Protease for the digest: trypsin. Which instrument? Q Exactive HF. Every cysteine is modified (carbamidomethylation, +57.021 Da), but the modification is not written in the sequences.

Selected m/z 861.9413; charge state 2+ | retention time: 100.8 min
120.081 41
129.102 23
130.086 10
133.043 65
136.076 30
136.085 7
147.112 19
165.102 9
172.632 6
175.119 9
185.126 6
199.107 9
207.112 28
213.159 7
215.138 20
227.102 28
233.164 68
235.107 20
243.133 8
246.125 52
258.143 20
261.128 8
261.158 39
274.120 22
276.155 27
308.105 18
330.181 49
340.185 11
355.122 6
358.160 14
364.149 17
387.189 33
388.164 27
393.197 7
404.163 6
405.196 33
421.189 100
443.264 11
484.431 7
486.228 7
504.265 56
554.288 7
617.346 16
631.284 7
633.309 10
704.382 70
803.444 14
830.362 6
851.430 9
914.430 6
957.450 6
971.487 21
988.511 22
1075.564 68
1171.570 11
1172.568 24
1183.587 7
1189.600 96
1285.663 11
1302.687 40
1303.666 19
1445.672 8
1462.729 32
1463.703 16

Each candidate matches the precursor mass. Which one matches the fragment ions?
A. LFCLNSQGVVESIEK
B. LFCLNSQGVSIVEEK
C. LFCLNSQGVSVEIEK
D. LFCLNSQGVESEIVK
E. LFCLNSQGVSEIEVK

Answer: B

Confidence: very strong
Interpreted peaks: 120.081 -> imm. F, 129.102 -> y1-H2O, 130.086 -> y1-NH3, 133.043 -> imm. C(cam), 147.112 -> y1, 213.159 -> int(IV), 233.164 -> a2, 246.125 -> int(CL-CO), 258.143 -> y2-H2O, 261.158 -> b2, 274.120 -> int(CL), 276.155 -> y2, 308.105 -> int(FC), 358.160 -> int(VEE), 387.189 -> y3-H2O, 388.164 -> y3-NH3, 393.197 -> a3, 405.196 -> y3, 421.189 -> b3, 504.265 -> y4, 617.346 -> y5, 631.284 -> b5-NH3, 704.382 -> y6, 803.444 -> y7, 971.487 -> y9-NH3, 988.511 -> y9, 1075.564 -> y10, 1172.568 -> y11-NH3, 1189.600 -> y11, 1285.663 -> y12-NH3, 1302.687 -> y12, 1445.672 -> y13-NH3, 1462.729 -> y13